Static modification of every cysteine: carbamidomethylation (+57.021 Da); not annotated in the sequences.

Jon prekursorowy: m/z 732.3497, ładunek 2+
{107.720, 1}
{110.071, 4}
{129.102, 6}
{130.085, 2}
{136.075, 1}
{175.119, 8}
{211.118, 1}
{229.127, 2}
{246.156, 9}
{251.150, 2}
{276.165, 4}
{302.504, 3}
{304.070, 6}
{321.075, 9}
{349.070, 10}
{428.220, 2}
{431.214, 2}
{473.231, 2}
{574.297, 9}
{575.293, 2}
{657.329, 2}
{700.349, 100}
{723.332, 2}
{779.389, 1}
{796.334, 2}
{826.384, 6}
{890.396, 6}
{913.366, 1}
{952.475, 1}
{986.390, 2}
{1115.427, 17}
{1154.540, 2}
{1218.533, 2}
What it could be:
1) ARAEM(+15.99)LSDQAEAR (90%)
Mods: oxidation on M5; Molecular formula: C57H98N20O23S; Precursor error: +1.0 ppm; Matched intensity: 62%; Protein match: Ribosomal protein L19 (100122206, A0A7M7QWL6); Position in protein: 150-162; Protein's organism: Nasonia vitripennis; Measured neutral mass: 1462.685 Da; Stretches of unproven order: A1-E4, M5-D8, Q9-E11
Interpreted peaks: 175.119: y1, 211.118: b2-NH3, 229.127: y2-NH3, 246.156: y2, 428.220: b4, 574.297: y5, 700.349: p-CH4SO++, 723.332: p-H2O++, 890.396: b8, 1154.540: b11-CH4SO, 1218.533: b11

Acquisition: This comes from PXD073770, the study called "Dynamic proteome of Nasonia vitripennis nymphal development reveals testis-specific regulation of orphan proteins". The sample was obtained from Nasonia vitripennis. The protein sample was treated with trypsin for digestion. Acquired on Q Exactive HF.